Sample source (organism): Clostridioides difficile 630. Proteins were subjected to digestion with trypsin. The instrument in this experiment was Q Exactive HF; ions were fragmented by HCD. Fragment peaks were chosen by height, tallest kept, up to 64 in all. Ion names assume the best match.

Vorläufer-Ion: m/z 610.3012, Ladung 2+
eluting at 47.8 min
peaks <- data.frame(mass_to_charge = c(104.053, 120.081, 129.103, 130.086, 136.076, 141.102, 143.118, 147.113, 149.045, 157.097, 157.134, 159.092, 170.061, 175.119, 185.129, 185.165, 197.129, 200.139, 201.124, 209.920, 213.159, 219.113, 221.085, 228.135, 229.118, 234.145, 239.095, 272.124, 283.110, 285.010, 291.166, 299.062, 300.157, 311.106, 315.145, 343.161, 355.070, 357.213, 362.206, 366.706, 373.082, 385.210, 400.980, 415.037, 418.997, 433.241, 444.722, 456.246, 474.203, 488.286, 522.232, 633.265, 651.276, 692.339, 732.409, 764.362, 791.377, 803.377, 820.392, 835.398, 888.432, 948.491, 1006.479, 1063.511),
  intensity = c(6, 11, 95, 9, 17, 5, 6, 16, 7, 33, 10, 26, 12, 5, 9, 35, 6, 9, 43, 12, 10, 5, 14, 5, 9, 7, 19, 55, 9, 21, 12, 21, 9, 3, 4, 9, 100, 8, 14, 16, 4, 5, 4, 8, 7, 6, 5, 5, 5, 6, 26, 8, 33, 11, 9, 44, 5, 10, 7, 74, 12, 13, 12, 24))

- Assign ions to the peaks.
  y1 at 147.113; y2 at 234.145; y3 at 291.166; y4 at 362.206; y5 at 522.232; y6 at 651.276; y7 at 764.362; y8 at 835.398; y9 at 948.491; y10 at 1063.511; b2 at 157.097; b3 at 272.124; b4 at 385.210; b5 at 456.246; y1-NH3 at 130.086; y6-H2O at 633.265; a2 at 129.103; a4 at 357.213; internal-IA-CO at 157.134; internal-IA at 185.129; internal-DI-CO at 201.124; internal-DI at 229.118; internal-DIA at 300.157; internal-ALEC(+57.02) at 474.203

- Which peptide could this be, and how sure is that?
  GVDIALEC(+57.02)AGSK (0.99)

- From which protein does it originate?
  Sugar-phosphate dehydrogenase (CD630_23240, Q185J9), residues 227 to 238.

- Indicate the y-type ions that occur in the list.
  y1, y2, y3, y4, y5, y6, y7, y8, y9 and y10.